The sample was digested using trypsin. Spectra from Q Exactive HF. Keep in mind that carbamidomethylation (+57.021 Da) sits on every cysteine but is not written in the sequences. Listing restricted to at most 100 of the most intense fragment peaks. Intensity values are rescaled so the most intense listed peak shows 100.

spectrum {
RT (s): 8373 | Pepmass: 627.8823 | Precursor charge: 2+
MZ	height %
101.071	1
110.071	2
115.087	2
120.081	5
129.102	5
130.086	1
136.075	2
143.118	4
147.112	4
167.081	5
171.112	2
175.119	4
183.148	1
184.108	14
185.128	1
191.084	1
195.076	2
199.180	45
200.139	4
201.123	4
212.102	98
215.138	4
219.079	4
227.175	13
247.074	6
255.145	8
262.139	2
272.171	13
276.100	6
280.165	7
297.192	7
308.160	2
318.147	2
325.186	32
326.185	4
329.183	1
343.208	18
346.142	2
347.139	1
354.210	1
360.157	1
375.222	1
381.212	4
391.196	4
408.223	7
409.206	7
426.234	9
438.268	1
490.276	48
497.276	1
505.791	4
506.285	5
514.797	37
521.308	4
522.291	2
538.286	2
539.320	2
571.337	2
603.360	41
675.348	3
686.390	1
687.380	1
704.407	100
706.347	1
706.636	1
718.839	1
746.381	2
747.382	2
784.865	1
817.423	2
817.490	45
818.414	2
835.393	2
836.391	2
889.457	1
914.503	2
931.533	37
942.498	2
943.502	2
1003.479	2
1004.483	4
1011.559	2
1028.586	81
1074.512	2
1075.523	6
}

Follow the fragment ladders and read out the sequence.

The 2+ precursor ion, m/z 627.8823, has neutral mass 1253.750 Da.

y-ion series, C-terminus onward, starting at 19.018 (water plus a proton):
y1 175.119: +156.101 = R
y2 272.171: +97.052 = P
y3 343.208: +71.037 = A
y4 490.276: +147.068 = F
y5 603.360: +113.084 = L/I
y6 704.407: +101.047 = T
y7 817.490: +113.083 = L/I
y8 931.533: +114.043 = N
y9 1028.586: +97.053 = P
Last y ion to MH+: 226.17 = maybe L/I + L/I

For the b series, read from the N-terminus and start from a proton (1.007):
b2 227.175: +226.168 = maybe L/I + L/I
b4 438.268: +211.093 = perhaps N + P (order unknown)

These steps get as far as [226.168 Da]PNLTLFAPR, leaving the gaps open. L is written for L/I.

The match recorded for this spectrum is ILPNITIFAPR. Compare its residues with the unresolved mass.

Gap 226.168 -> IL (226.168)
The whole peptide comes to 1253.750 Da, against 1253.750 measured.

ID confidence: 99%
Fragment annotation:
- imm. F, 120.081
- y1+, 175.119
- int. PN-CO, 184.108
- a2+, 199.180
- int. PN, 212.102
- int. IT, 215.138
- b2+, 227.175
- y2-NH3+, 255.145
- y2+, 272.171
- int. LPN, 325.186
- y3-NH3+, 326.185
- int. NIT, 329.183
- y3+, 343.208
- int. PNIT, 426.234
- b4+, 438.268
- y4+, 490.276
- y9-H2O++, 505.791
- y9-NH3++, 506.285
- y9++, 514.797
- int. PNITI, 539.320
- y10++, 571.337
- y5+, 603.360
- y6-H2O+, 686.390
- y6-NH3+, 687.380
- y6+, 704.407
- y7+, 817.490
- y8-NH3+, 914.503
- y8+, 931.533
- y9-NH3+, 1011.559
- y9+, 1028.586
Further peaks fit a co-eluting peptide: GAM(+15.99)AVMDIADAAAHYLDK, charge 3, m/z 626.96; its peaks: y1+ 147.112, y2+ 262.139, b3+ 276.100, b4+ 347.139, y3+ 375.222, y4+ 538.286, y5+ 675.348, y6+ 746.381, y7+ 817.423, y9+ 1003.479, y10+ 1074.512